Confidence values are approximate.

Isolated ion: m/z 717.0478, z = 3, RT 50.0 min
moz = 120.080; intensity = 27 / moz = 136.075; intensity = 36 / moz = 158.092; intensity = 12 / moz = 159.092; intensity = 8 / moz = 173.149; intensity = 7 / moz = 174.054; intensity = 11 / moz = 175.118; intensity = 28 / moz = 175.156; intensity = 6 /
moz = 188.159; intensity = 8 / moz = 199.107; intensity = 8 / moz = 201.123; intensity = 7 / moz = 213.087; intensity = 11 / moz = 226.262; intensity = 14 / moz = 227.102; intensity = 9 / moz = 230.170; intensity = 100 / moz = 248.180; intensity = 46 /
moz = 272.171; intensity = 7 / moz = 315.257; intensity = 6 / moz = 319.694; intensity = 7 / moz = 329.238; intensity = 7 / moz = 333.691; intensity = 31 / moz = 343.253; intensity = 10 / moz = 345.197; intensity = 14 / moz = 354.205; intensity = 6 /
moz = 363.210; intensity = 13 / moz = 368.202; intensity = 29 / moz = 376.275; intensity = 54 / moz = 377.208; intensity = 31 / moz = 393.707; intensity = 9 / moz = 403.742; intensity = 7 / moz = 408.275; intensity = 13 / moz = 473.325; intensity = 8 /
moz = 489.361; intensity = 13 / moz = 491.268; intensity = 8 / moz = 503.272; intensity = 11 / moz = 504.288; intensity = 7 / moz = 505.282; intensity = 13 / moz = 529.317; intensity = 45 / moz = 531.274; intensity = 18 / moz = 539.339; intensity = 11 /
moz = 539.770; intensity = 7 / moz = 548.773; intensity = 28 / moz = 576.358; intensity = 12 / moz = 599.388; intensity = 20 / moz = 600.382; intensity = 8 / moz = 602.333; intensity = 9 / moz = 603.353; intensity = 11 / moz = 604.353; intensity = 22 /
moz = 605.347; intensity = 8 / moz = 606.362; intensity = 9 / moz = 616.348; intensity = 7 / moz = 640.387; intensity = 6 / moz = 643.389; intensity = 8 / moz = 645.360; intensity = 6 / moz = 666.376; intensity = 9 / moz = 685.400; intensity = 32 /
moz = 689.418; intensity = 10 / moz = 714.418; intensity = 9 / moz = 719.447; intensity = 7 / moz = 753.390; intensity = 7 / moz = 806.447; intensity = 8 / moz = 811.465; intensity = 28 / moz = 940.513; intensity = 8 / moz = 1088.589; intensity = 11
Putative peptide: (+229.16)-ALN(+0.98)HSVEDIEPDLLTPR
Confidence: 0.95
Could also be: nothing close
Modified residues: a TMT 6/10/11-plex tag on the N-terminus and deamidation on N3
Elemental formula: C91[13C]4H154N23[15N]O32
Monoisotopic mass: 2148.1266 Da
From protein: Zinc finger CCCH domain-containing protein 7A (ZC3H7A, Q8IWR0)
Species: Homo sapiens
Ions assigned: 175.118 = y1 | 272.171 = y2 | 599.388 = y5 | 714.418 = y6 | 811.465 = y7 | 940.513 = y8 | 529.317 = b3 | 666.376 = b4 | 333.691 = b4^2+ | 377.208 = b5^2+ | 491.268 = b7^2+ | 548.773 = b8^2+ | 158.092 = y1-17 | 368.202 = b5-18^2+ | 539.770 = b8-18^2+ | 230.170 = intact tag

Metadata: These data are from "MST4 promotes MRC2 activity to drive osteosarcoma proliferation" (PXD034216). Species sampled: Homo sapiens. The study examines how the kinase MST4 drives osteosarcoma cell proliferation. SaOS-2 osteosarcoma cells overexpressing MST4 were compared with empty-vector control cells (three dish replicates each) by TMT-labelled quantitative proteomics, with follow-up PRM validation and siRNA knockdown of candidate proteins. The sample: strain: SaOS-2; material: osteosarcoma cells; tmt mix: MST4 overexpression and empty vector control, three replicates each. Enzyme: trypsin. Mass spectrometer: Orbitrap Fusion. Fragmentation method: HCD.